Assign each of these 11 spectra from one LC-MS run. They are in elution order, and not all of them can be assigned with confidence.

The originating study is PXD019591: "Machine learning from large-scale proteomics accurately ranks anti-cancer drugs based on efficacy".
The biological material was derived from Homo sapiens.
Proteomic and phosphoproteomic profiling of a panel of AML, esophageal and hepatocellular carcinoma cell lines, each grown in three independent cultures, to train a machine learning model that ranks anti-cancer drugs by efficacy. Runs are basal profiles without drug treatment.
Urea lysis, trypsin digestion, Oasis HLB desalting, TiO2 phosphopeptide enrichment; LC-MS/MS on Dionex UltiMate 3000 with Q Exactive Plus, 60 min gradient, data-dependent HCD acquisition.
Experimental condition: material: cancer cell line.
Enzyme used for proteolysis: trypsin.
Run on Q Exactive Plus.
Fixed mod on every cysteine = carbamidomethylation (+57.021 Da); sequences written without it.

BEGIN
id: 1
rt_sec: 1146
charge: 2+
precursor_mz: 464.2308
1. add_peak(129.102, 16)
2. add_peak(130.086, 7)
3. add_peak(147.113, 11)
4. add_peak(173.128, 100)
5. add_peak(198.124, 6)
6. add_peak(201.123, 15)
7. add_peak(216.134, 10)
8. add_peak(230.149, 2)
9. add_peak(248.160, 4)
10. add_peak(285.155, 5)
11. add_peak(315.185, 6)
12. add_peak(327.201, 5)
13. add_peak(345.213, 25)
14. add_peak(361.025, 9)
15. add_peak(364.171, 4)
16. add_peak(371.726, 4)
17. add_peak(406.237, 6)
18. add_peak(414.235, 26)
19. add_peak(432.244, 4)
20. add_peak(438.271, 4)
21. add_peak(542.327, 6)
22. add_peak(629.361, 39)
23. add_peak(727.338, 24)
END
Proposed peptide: SLSKS(+79.97)PTK
Match probability: 75%
Other possibilities: SLS(+79.97)KSPTK (20%)
These differ only in where the modification sits.
Protein's organism: Homo sapiens; Measured neutral mass: 926.447 Da
Fragment assignments for the first candidate: y1-18 (129.10) | y1-17 (130.09) | y1 (147.11) | a2 (173.13) | int SK-18 (198.12) | b2 (201.12) | int SK (216.13) | y2-18 (230.15) | y2 (248.16) | y6-98^2 (315.19) | y3-18 (327.20) | y3 (345.21) | y6^2 (364.17) | y7-98^2 (371.73) | y4-98 (414.24) | y5-98 (542.33) | y6-98 (629.36) | y6 (727.34)

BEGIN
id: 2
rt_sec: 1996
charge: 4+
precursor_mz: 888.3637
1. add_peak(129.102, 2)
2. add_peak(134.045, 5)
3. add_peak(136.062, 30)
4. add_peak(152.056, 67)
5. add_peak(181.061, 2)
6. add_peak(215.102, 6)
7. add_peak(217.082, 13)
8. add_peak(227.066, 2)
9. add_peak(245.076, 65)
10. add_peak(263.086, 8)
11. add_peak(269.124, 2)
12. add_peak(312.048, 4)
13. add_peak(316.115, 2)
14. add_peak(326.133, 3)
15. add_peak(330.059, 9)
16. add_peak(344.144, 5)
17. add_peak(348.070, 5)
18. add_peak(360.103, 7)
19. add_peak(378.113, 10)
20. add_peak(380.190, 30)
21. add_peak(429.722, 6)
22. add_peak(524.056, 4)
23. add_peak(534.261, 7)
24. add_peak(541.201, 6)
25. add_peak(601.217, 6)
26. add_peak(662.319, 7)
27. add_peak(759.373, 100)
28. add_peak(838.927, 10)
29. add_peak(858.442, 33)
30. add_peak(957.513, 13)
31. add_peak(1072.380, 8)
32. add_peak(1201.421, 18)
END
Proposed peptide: no peptide assigned
Measured neutral mass: 3549.426 Da

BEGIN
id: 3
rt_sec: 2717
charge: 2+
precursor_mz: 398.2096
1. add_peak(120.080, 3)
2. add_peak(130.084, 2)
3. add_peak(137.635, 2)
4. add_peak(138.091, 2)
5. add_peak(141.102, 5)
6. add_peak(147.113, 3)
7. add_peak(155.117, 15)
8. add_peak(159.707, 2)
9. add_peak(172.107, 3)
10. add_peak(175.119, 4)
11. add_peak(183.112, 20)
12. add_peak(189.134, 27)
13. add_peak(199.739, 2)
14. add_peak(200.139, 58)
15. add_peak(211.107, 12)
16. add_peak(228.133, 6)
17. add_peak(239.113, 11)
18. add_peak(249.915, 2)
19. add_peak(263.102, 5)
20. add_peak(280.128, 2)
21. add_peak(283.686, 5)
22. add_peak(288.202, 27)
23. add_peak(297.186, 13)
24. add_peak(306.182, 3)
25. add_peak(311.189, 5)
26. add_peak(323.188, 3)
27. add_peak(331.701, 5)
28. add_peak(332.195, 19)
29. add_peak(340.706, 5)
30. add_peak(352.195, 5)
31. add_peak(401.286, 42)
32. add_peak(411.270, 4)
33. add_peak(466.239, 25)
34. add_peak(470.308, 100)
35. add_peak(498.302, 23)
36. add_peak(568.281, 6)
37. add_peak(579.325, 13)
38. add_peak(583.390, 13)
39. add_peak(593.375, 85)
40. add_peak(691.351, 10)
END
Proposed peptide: AVGS(+79.97)LLR
Match probability: 20%
Other possibilities: GVAS(+79.97)LLR (20%); GVAS(+79.97)ILR (20%)
Measured neutral mass: 794.405 Da
Fragment assignments for the first candidate: y1 (175.12) | a3 (200.14) | b3 (228.13) | y2 (288.20) | y3 (401.29) | y4-98 (470.31) | y4 (568.28)

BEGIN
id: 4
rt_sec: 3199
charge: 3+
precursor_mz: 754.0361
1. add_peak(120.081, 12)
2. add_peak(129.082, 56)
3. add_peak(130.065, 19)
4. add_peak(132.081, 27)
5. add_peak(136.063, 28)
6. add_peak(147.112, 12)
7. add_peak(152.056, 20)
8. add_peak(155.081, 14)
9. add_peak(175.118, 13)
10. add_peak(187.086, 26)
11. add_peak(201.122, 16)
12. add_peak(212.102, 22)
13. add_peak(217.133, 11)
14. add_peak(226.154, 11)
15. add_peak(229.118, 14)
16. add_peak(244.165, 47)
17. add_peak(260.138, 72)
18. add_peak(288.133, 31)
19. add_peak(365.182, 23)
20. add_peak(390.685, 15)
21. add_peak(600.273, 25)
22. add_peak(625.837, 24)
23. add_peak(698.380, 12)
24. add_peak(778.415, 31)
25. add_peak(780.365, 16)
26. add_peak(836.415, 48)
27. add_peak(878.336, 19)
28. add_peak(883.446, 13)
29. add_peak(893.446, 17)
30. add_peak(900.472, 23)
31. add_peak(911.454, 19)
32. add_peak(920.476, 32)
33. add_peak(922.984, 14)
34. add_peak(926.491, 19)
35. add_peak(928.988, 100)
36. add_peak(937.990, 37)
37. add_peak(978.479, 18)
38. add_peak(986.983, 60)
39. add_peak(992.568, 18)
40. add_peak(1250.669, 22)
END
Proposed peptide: SRESAS(+79.97)PTIPNLDLLEAHTK isolated at M+1
Match probability: 55%
Other possibilities: S(+79.97)RESASPTIPNLDLLEAHTK isolated at M+1 (25%); SRES(+79.97)ASPTIPNLDLLEAHTK isolated at M+1 (10%)
These differ only in where the modification sits.
Protein's organism: Homo sapiens; Measured neutral mass: 2259.086 Da (M+1 peak)
Fragment assignments for the first candidate: y1 (147.11) | b6-98 (600.27) | y11^2 (625.84) | y6 (698.38) | b8-18 (878.34) | b9-98 (911.45) | y8 (926.49) | y11 (1250.67)

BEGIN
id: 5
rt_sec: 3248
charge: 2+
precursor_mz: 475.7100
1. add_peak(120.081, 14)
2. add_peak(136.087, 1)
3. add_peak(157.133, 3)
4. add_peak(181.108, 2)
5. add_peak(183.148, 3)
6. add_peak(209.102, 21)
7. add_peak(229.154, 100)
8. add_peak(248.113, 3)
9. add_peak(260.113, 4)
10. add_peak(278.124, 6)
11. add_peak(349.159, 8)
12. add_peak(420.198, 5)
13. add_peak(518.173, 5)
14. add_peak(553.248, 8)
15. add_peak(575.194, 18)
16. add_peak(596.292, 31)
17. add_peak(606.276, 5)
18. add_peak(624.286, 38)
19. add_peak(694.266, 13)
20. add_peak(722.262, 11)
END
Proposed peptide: HAS(+79.97)AAGFPL
Match probability: 99%
Theoretical neutral mass: 949.4059 Da; Mass error: -0.5 ppm; Cleavages seen: 4 of 8; Protein's organism: Homo sapiens; Measured neutral mass: 949.405 Da; Cleavage: one end was not made by the enzyme
Fragment assignments: F immonium (120.08) | a2 (181.11) | b2 (209.10) | y2 (229.15) | b3-98 (278.12) | b4-98 (349.16) | b5-98 (420.20) | b5 (518.17) | b6 (575.19) | b7-98 (624.29) | a7 (694.27) | b7 (722.26)

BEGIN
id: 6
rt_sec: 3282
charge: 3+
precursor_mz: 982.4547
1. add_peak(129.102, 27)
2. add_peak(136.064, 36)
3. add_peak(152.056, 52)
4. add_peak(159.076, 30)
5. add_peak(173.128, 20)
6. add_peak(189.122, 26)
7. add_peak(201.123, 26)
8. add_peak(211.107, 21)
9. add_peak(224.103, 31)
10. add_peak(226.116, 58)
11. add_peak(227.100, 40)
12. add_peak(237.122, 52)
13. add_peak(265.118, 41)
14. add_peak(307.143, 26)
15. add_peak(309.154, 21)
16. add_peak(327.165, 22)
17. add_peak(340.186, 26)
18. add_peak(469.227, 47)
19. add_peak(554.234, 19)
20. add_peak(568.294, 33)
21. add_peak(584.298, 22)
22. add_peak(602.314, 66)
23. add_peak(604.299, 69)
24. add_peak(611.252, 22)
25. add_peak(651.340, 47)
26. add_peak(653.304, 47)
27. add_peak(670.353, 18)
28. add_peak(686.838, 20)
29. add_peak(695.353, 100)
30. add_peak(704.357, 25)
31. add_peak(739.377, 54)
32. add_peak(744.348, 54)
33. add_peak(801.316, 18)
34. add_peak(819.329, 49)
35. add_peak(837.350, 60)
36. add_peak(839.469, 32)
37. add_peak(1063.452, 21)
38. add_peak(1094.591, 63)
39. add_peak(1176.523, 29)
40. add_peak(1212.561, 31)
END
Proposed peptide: SPGSNS(+79.97)KVPEIEVTVEGPNNNNPQTSAV
Match probability: 30%
Other possibilities: SPGS(+79.97)NSKVPEIEVTVEGPNNNNPQTSAV (30%); S(+79.97)PGSNSKVPEIEVTVEGPNNNNPQTSAV (30%)
These differ only in where the modification sits.
Protein's organism: Homo sapiens; Measured neutral mass: 2944.342 Da
Fragment assignments for the first candidate: y2 (189.12) | b3-18 (224.10) | int PQT-18 (309.15) | int PQT (327.17) | int PEI (340.19) | int PEIE (469.23) | int PNNNN (554.23) | int PEIEV (568.29) | y6-18 (584.30) | y6 (602.31) | b12-98^2 (604.30) | b14-98^2 (704.36) | b8-98 (739.38) | b14-18^2 (744.35) | b8-18 (819.33) | b8 (837.35) | b10 (1063.45) | b11 (1176.52) | y12 (1212.56)

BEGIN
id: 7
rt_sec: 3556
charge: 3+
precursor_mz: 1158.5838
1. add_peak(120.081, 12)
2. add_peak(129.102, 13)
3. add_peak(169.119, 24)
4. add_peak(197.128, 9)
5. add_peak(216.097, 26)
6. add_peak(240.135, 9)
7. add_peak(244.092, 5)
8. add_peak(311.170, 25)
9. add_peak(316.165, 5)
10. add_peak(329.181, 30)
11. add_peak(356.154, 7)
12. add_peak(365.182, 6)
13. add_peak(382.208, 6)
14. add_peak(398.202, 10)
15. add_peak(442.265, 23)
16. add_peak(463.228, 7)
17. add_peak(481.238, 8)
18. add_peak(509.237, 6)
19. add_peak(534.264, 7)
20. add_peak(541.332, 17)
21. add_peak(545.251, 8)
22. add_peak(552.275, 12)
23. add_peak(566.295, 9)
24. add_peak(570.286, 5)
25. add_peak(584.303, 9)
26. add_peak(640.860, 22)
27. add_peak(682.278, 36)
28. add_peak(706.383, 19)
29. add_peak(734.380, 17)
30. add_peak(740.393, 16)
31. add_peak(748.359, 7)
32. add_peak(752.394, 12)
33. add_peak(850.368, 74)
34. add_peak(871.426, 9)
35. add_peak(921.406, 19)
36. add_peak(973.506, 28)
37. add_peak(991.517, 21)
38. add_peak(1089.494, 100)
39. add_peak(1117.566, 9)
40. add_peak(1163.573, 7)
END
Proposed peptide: SQLLVKPISADQMFVSAPVNSTAPAAPAPSSS(+79.97)PK
Match probability: 60%
Other possibilities: SQLLVKPISADQMFVSAPVNSTAPAAPAPSS(+79.97)SPK (20%); SQLLVKPISADQMFVSAPVNSTAPAAPAPS(+79.97)SSPK (10%)
These differ only in where the modification sits.
Protein's organism: Homo sapiens; Measured neutral mass: 3472.730 Da
Fragment assignments for the first candidate: F immonium (120.08) | y1-18 (129.10) | int PV (197.13) | b2 (216.10) | int APA (240.14) | int DQ (244.09) | b3-18 (311.17) | b3 (329.18) | int APVN (382.21) | int PVNS (398.20) | b4 (442.27) | b5 (541.33) | y11^2 (545.25) | int PVNSTA (570.29) | y6-98 (584.30) | b12^2 (640.86) | y6 (682.28) | b13^2 (706.38) | y8-98 (752.39) | y8 (850.37) | y9 (921.41) | y11-98 (991.52) | y11 (1089.49)

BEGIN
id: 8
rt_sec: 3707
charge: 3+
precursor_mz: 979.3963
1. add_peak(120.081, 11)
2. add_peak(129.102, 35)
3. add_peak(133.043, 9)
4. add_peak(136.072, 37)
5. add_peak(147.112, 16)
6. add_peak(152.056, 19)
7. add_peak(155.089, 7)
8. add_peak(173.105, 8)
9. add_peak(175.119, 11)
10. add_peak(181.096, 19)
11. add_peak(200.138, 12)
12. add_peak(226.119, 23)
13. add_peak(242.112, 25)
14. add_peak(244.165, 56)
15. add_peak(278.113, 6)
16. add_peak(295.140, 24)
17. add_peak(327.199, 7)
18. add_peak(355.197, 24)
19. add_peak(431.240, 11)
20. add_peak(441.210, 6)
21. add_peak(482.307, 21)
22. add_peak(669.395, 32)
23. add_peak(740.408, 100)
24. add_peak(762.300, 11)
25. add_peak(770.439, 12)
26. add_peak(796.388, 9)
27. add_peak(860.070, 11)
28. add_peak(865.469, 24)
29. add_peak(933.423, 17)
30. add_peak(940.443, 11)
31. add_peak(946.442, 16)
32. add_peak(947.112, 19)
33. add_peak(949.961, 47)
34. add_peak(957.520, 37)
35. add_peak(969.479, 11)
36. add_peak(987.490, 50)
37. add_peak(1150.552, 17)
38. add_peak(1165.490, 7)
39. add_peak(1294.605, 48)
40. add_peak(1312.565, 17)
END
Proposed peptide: TAS(+79.97)IS(+79.97)SS(+79.97)PSEGTPTVGSYGCTPQSLPK
Match probability: 30%
Other possibilities: TAS(+79.97)IS(+79.97)SSPSEGT(+79.97)PTVGSYGCTPQSLPK (15%); T(+79.97)ASIS(+79.97)SS(+79.97)PSEGTPTVGSYGCTPQSLPK (15%); T(+79.97)ASIS(+79.97)SSPSEGT(+79.97)PTVGSYGCTPQSLPK (5%)
These differ only in where the modification sits.
Measured neutral mass: 2935.167 Da
Fragment assignments for the first candidate: y1-18 (129.10) | C(cam) immonium (133.04) | y1 (147.11) | b3-98 (242.11) | y2 (244.17) | b4-98 (355.20) | y6 (669.40) | y7 (770.44) | y15^2 (796.39) | y9-18 (969.48) | y9 (987.49) | y10 (1150.55) | y12 (1294.61)

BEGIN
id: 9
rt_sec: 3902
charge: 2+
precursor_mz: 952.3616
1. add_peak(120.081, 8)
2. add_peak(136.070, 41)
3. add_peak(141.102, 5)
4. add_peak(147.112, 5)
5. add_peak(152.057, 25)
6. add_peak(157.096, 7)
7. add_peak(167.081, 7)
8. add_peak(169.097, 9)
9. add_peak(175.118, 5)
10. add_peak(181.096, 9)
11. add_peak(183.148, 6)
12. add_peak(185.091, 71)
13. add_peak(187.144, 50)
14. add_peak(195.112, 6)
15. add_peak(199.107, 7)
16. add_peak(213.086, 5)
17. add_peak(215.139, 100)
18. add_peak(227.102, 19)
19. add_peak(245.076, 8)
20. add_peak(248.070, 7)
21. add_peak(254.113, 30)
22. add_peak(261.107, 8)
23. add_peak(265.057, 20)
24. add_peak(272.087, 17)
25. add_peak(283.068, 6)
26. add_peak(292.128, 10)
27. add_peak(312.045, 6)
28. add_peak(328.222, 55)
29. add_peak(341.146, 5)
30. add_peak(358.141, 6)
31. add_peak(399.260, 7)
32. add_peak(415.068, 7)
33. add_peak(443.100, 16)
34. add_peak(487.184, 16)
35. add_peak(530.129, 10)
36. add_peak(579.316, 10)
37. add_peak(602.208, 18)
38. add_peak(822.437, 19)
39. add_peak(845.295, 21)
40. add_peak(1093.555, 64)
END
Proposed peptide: TLLAPEMEDNEMSCS(+79.97)P
Match probability: 90%
Theoretical neutral mass: 1902.7087 Da; Mass error: -0.0 ppm; Cleavages seen: 6 of 15; Protein's organism: Homo sapiens; Measured neutral mass: 1902.709 Da; Cleavage: one end was not made by the enzyme
Fragment assignments: int AP-28 (141.10) | int AP (169.10) | y2-98 (185.09) | a2 (187.14) | int PE-28 (199.11) | b2 (215.14) | int PE (227.10) | int ED (245.08) | int SC (248.07) | y2-18 (265.06) | y2 (283.07) | b3 (328.22) | int PEM (358.14) | b4 (399.26) | int SCS(+79.97) (415.07) | y3 (443.10) | int PEME (487.18) | y4 (530.13) | int PEMED (602.21)

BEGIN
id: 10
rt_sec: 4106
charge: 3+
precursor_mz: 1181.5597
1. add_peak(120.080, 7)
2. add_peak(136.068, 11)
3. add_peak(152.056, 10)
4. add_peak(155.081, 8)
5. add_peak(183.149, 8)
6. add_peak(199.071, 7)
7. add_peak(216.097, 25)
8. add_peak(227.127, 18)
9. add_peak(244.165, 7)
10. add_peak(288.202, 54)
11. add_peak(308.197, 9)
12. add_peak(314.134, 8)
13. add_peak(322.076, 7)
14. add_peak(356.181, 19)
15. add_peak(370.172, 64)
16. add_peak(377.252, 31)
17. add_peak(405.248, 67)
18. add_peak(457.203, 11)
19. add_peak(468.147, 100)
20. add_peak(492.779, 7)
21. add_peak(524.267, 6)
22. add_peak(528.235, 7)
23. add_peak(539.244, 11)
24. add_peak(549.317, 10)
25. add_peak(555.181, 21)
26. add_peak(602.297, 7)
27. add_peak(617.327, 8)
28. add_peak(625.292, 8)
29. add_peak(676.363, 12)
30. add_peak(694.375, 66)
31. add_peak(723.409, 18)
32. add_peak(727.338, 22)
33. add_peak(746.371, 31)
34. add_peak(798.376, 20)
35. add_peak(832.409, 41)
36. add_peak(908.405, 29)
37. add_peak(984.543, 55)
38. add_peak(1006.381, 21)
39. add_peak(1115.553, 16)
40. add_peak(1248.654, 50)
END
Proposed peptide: SPEPLGLPQSQSAQALTPPPIPN(+0.98)GSAPEGPASPGS(+79.97)Q
Match probability: 85%
Theoretical neutral mass: 3541.6614 Da; Mass error: -1.2 ppm; Cleavages seen: 6 of 35; Protein's organism: Homo sapiens; Measured neutral mass: 3541.657 Da
Fragment assignments: int GP (155.08) | y2-98 (216.10) | int PPI (308.20) | b3 (314.13) | int PGS(+79.97) (322.08) | y4-98 (370.17) | int PPPI (405.25) | y5-98 (457.20) | y4 (468.15) | b5 (524.27) | y6-98 (528.24) | int PEGPAS (539.24) | y5 (555.18) | int PPPIPN(+0.98) (617.33) | y7-98 (625.29) | b7-18 (676.36) | b7 (694.38) | y10-98 (908.41) | y10 (1006.38)

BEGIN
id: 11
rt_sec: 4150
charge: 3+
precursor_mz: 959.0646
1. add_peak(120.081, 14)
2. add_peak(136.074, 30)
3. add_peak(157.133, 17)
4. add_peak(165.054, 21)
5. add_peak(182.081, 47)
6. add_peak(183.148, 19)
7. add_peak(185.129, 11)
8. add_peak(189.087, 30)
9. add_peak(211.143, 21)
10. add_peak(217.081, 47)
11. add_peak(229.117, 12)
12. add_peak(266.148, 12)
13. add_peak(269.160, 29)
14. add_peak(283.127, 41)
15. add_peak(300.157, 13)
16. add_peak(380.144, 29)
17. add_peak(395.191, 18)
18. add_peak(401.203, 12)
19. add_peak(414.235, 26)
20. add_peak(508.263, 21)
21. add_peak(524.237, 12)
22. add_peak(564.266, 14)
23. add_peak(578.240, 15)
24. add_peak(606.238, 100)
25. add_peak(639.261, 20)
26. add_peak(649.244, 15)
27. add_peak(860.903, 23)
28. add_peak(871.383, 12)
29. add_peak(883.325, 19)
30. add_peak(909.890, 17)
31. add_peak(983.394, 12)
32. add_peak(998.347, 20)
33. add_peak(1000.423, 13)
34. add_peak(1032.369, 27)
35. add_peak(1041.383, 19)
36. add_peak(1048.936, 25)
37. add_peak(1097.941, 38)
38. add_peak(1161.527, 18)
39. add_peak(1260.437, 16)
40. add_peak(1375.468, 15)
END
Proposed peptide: GRS(+79.97)PQPPAEEDEDDFDDTLVAIDTY
Match probability: 90%
Theoretical neutral mass: 2874.1757 Da; Mass error: -1.3 ppm; Cleavages seen: 6 of 24; Protein's organism: Homo sapiens; Measured neutral mass: 2874.172 Da; Cleavage: one end was not made by the enzyme
Fragment assignments: F immonium (120.08) | Y immonium (136.07) | int AI-28 (157.13) | y1 (182.08) | int AI (185.13) | int DT-28 (189.09) | int DT (217.08) | int ID (229.12) | int PPA (266.15) | y2 (283.13) | int AID (300.16) | y3-18 (380.14) | int PPAE (395.19) | int AIDT (401.20) | b5-98 (508.26) | int PPAEE (524.24) | y5-18 (564.27) | a5 (578.24) | b5 (606.24) | int PPAEED (639.26) | b8 (871.38) | b9-17 (983.39) | b9 (1000.42) | b18-18^2 (1032.37) | b18^2 (1041.38) | b19-98^2 (1048.94)